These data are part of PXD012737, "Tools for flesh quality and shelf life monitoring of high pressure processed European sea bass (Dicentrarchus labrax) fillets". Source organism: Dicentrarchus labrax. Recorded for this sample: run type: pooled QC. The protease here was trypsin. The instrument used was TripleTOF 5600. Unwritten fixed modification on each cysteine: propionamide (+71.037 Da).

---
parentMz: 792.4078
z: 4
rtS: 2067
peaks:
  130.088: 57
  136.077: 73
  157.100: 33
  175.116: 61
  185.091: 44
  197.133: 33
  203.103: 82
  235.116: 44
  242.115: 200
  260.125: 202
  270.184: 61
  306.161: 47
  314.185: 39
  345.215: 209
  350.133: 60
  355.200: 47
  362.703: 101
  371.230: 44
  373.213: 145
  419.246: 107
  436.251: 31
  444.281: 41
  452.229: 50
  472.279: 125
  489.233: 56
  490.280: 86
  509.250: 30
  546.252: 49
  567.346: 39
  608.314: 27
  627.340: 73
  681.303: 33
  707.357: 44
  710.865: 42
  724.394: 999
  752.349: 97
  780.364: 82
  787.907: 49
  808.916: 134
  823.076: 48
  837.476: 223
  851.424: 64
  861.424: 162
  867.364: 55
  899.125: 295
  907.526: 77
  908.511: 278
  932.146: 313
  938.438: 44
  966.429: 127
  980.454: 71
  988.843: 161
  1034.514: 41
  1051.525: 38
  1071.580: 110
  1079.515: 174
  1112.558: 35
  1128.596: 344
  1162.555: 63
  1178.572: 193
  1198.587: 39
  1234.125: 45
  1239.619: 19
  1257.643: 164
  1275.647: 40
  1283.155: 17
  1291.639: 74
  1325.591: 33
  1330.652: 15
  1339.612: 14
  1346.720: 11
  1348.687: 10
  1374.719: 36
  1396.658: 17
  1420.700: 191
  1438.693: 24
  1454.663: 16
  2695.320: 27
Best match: TTGIVLDAGDGVTHNVPVYEGYALPHAIMR, 99%
Modified residues: none | Intensity explained: 78% | Bond coverage: 22 of 29 | Order not shown by the fragments: G9-D10, G11-V12, T13-V16, P17-V18
Fragment annotation: 175.116 is y1 | 306.161 is y2 | 419.246 is y3 | 490.280 is y4 | 627.340 is y5 | 724.394 is y6 | 362.703 is y6(2+) | 837.476 is y7 | 908.511 is y8 | 1071.580 is y9 | 1128.596 is y10 | 1257.643 is y11 | 1420.700 is y12 | 710.865 is y12(2+) | 808.916 is y14(2+) | 1034.514 is y18(2+) | 1112.558 is y20(2+) | 1198.587 is y22(2+) | 1234.125 is y23(2+) | 823.076 is y23(3+) | 1291.639 is y24(2+) | 861.424 is y24(3+) | 2695.320 is y25 | 899.125 is y25(3+) | 932.146 is y26(3+) | 988.843 is y28(3+) | 203.103 is b2 | 260.125 is b3 | 373.213 is b4 | 472.279 is b5 | 707.357 is y6-17 | 1239.619 is y11-18 | 185.091 is b2-18 | 242.115 is b3-18 | 355.200 is b4-18 | 567.346 is b6-18 | 1330.652 is b26-17(2+) | 345.215 is a4 | 444.281 is a5 | 787.907 is precursor-18(4+) | 270.184 is int GIV | 350.133 is int YEG | 371.230 is int TGIV | 452.229 is int VTHN | 489.233 is int PVYE | 136.077 is Imm-Y